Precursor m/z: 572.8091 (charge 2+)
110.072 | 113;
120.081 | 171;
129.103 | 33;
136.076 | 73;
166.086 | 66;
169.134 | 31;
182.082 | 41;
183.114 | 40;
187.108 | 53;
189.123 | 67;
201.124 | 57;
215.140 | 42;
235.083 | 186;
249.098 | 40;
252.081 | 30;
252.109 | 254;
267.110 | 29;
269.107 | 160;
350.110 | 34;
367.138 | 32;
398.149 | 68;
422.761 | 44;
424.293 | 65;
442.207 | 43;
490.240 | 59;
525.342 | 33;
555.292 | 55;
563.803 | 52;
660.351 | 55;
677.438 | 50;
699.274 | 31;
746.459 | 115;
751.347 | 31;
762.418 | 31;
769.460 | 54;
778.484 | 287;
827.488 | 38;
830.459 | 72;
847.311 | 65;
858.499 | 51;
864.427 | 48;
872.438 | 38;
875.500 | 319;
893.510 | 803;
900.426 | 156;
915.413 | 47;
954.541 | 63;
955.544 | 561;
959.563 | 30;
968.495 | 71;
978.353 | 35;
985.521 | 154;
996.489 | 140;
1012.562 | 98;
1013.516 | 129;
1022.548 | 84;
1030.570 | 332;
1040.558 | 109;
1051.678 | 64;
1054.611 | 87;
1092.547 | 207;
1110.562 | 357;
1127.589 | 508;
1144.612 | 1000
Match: NHDTLRYLL, probability 99%
Molecular formula: C51H81N15O15; Theoretical neutral mass: 1143.6037 Da; Bond coverage: 6 of 8; Taxon: Homo sapiens; Measured neutral mass: 1143.604 Da; Stretches of unproven order: L5-Y7
Explained peaks: imm. H (110.07) | imm. Y (136.08) | b_2-NH3 (235.08) | b_2 (252.11) | b_3-NH3 (350.11) | b_3 (367.14) | b_7-NH3 2+ (442.21) | parent-H2O 2+ (563.80) | y_5 (677.44) | y_6 (778.48) | a_7 (872.44) | y_7-H2O (875.50) | y_7 (893.51) | b_7 (900.43) | a_8 (985.52) | b_8-NH3 (996.49) | y_8-H2O (1012.56) | b_8 (1013.52) | y_8 (1030.57) | parent (1144.61)
Likely also present: KPVVTPFGQVA/2 at m/z 571.83, with y_2 (189.12) | b_4 (424.29) | b_5 (525.34) | b_7 (769.46) | b_9 (954.54)

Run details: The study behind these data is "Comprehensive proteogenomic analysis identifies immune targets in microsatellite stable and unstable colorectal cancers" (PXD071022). In terms of species, the sample is from Homo sapiens. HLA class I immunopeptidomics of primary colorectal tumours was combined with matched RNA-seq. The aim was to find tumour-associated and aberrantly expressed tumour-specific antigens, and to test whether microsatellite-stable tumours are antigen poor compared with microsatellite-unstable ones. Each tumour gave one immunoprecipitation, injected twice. The peptides were not produced by a protease digestion step. Data acquired on Orbitrap Ascend.